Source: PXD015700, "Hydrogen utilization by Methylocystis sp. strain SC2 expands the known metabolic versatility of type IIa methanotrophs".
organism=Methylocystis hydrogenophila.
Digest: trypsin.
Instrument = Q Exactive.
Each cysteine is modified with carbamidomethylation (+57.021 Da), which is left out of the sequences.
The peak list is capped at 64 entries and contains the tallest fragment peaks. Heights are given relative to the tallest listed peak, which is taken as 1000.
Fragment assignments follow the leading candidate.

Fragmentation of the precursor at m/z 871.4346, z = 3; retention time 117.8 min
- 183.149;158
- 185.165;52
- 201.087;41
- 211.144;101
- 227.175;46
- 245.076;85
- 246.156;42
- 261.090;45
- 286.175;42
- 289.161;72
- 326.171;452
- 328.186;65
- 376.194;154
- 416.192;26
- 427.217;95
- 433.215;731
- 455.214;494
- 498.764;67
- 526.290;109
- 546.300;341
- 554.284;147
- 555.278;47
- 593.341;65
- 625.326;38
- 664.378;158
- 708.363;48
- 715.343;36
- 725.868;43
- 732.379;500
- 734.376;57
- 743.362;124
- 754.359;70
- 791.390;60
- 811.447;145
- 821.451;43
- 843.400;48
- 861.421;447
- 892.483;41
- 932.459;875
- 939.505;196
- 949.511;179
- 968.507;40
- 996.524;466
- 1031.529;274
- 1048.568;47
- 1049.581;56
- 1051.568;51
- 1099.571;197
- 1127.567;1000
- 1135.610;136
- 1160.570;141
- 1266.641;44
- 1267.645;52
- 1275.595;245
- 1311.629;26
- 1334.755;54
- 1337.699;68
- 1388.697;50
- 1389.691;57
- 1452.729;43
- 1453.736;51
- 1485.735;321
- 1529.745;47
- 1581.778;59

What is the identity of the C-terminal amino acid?
R, arginine.

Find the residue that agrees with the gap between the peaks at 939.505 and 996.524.
The gap is 57.019, which matches glycine (G), residue mass 57.021.

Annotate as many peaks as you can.
1127.567 b11, 932.459 y8, 433.215 y4, 732.379 y6, 455.214 int. PLDE, 996.524 b10, 326.171 int. PLD, 861.421 y7, 546.300 y5, 1485.735 y13, 1031.529 y9, 1275.595 y11, 1099.571 a11, 939.505 b9, 183.149 int. PL-CO, 664.378 b7, 376.194 y3, 554.284 int. PLDEV, 811.447 b8, 1160.570 y10, 211.144 int. PL, 245.076 int. DE, 289.161 y2, 1337.699 b13, 498.764 b10^2+, 593.341 b6, 791.390 b15^2+, 1581.778 b15, 1453.736 b14 M+1, 555.278 b11-H2O^2+, 1452.729 b14, 286.175 b3, 201.087 int. AE, 416.192 y4-NH3

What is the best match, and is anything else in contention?
* TALVAHAFQGMPLDEVAEWLGSNR (high, 99%)

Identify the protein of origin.
Sigma-70 family RNA polymerase sigma factor (EHO51_20035, A0A3G8MC95, Methylocystis rosea), residues 116 to 139.